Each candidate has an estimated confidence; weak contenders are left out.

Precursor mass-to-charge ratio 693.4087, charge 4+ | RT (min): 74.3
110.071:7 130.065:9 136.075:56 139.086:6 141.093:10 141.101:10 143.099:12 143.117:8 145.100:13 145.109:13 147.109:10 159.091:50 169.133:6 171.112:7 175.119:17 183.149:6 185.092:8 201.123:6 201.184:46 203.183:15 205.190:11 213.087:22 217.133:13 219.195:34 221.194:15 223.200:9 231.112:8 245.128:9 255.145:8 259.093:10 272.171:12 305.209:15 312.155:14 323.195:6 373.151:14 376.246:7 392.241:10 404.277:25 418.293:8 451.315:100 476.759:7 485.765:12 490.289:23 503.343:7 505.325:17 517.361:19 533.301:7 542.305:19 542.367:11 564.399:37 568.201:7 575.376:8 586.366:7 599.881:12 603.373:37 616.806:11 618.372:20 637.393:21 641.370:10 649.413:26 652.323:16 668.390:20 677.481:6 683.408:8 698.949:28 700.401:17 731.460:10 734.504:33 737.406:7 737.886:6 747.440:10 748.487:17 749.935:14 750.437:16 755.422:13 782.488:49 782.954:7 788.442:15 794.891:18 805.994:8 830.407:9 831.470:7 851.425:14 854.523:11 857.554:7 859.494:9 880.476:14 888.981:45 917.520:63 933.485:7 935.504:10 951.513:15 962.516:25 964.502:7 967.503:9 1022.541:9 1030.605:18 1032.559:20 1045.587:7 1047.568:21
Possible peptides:
1. [iTRAQ8plex]-SLYSPDK[iTRAQ8plex]VYDFIGLLK[iTRAQ8plex] (confident)
Modified residues: an iTRAQ 8-plex tag on the N-terminus, an iTRAQ 8-plex tag on K7 and an iTRAQ 8-plex tag on K16; Molecular formula: C110[13C]21H208N27[15N]3O34; Backbone bonds with an ion: 14 of 15; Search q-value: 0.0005; Neutral mass: 2769.606 Da; Residues the ladder does not order: P5-D6
Interpreted peaks: 451.315 y1; 136.075 imm Y; 888.981 b10++; 564.399 y2; 734.504 y4; 962.516 b11++; 1047.568 b13++; 668.390 b3; 700.401 b7++; 505.325 b2; 750.437 b8++ iso1; 305.209 tag ion; 880.476 b10-NH3++; 749.935 b8++; 755.422 b4; 392.241 b1; 967.503 b6; 1022.541 internal-PDK[iTRAQ8plex]VYD; 831.470 b9++; 737.406 b4-H2O; 677.481 y3
Likely also present: [iTRAQ8plex]-VVDLADIVADQWK[iTRAQ8plex]/3 at m/z 694.07, with 503.343 b2; 618.372 b3; 637.393 y2; 731.460 b4; 917.520 b6; 951.513 y5; 1030.605 b7

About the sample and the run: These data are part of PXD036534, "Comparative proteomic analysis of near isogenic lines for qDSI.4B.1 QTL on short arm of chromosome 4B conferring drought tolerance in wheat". Taxonomy: Triticum aestivum. Recorded for this sample: strain: near-isogenic line pair qDSI.4B.1-8; material: flag leaf; time: 7 days after anthesis; fraction: 8. Peptides were produced with trypsin as the protease. Which instrument? Q Exactive HF.